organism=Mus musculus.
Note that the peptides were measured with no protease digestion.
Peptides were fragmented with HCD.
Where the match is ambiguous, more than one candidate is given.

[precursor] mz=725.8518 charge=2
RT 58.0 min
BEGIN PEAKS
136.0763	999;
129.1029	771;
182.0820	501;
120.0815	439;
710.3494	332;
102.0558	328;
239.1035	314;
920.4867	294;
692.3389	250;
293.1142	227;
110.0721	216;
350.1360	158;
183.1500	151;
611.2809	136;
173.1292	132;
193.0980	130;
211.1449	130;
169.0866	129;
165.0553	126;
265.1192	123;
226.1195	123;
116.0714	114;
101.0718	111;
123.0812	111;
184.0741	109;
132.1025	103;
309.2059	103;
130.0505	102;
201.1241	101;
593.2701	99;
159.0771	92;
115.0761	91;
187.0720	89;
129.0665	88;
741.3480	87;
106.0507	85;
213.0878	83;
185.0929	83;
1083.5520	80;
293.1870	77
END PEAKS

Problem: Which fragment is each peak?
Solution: 102.0558 (imm(E)), 110.0721 (imm(H)), 136.0763 (imm(Y)), 159.0771 (internal-EG-CO), 173.1292 (internal-VT-CO), 182.0820 (y1), 183.1500 (internal-PI-CO), 187.0720 (internal-EG), 201.1241 (internal-VT), 211.1449 (internal-PI), 239.1035 (y2), 265.1192 (internal-YE-CO), 293.1142 (internal-YE), 350.1360 (y3-H2O), 593.2701 (b6-H2O), 611.2809 (b6), 692.3389 (b7-H2O), 710.3494 (b7), 741.3480 (y6), 920.4867 (b9), 1083.5520 (b10)

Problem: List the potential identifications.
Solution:
1) DGVTHTVPIYEGY | high

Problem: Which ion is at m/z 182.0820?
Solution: m/z 182.0820 is identified as y1, representing the last residue (Y), charge 1+.